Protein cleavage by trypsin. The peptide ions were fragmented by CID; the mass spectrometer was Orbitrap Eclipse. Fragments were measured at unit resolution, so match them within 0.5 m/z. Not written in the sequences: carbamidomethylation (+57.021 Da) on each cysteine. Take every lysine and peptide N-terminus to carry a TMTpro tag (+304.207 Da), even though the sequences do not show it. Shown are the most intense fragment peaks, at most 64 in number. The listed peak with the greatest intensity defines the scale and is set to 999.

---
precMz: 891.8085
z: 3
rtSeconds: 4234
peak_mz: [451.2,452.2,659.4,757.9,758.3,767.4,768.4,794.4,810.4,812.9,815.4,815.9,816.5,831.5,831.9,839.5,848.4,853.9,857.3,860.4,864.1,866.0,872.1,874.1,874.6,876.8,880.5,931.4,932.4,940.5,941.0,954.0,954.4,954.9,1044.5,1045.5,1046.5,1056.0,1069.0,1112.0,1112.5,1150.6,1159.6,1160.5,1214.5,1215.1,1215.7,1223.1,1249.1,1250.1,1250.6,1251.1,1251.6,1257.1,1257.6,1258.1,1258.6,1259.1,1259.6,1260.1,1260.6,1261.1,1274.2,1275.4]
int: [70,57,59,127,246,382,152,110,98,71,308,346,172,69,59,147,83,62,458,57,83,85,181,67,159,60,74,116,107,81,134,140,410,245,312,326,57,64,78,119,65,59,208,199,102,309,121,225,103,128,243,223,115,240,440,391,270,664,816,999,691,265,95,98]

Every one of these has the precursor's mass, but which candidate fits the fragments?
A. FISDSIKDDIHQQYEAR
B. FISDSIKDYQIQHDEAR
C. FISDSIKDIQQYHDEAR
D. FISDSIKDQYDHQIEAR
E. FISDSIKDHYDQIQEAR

FISDSIKDDIHQQYEAR (A).

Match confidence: confident, 99%
Fragment matches: 794.4 (y6) | 931.4 (y7) | 1044.5 (y8) | 1159.6 (y9) | 853.9 (y11^2) | 954.4 (y13^2) | 1112.0 (y16^2) | 767.4 (b4) | 758.3 (b8^2) | 815.9 (b9^2) | 872.1 (b10^2) | 941.0 (b11^2) | 1150.6 (b14^2) | 1215.1 (b15^2) | 1250.6 (b16^2) | 768.4 (b4 M+1)